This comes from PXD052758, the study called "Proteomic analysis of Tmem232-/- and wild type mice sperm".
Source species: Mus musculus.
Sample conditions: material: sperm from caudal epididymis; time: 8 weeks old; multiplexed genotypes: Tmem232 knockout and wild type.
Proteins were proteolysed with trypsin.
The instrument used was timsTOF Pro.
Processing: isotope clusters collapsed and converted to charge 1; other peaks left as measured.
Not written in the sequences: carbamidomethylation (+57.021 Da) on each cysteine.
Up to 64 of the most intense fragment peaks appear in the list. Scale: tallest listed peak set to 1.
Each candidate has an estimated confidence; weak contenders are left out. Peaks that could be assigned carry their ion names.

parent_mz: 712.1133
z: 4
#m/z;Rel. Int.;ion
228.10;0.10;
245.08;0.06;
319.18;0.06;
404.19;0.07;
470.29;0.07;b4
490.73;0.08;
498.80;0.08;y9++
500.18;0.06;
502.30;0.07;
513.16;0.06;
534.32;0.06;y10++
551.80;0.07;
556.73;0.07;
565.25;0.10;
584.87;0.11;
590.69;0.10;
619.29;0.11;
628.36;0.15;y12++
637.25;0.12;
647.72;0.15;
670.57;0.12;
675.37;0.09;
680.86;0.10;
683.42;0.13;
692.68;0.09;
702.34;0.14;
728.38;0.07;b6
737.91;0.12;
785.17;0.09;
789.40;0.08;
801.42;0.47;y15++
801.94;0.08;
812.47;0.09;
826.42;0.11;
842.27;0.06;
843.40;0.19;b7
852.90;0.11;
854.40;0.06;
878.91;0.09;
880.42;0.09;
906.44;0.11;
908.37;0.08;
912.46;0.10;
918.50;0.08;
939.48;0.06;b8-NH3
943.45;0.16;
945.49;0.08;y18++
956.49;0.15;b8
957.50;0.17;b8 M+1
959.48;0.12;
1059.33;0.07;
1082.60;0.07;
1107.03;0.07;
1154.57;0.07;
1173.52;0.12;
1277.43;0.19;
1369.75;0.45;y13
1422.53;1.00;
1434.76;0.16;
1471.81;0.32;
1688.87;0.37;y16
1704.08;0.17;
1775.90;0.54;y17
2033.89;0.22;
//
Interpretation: IDKLEEDINSSMTNSTAASRPPVTLR [high, 90%]
Calculated monoisotopic mass: 2844.4287 Da
Mass error: -1.6 ppm
Intensity explained: 32%
Cleavages seen: 11 of 25
Protein match: Poly(rC)-binding protein 1 (Pcbp1, P60335)
Location: 76-101
Species: Mus musculus
Precursor neutral mass: 2844.424 Da
Termini: one end was not made by the enzyme